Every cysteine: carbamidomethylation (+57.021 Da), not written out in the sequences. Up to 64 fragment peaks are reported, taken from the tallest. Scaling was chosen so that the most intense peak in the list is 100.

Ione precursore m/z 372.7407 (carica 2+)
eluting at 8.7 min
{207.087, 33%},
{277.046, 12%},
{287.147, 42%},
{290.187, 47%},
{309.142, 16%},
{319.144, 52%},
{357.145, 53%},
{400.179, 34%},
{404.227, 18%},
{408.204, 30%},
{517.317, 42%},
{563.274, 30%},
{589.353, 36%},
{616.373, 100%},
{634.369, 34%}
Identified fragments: 404.227 is y4; 517.317 is y5; 616.373 is y6
Proposed peptide: KVLSAAR (confidence 98%)
PTMs: none
Molecular formula: C32H61N11O9
Calculated mass: 743.4654 Da
Precursor error: +2.0 ppm
Taxon: Caulobacter vibrioides
Residues the ladder does not order: S4-R7

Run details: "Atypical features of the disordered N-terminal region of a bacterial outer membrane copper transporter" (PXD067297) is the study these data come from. The sample is from Caulobacter vibrioides NA1000. Conditions of this sample: strain: NA1000; medium: PYE. The proteins were cleaved with trypsin. Which instrument? timsTOF Pro.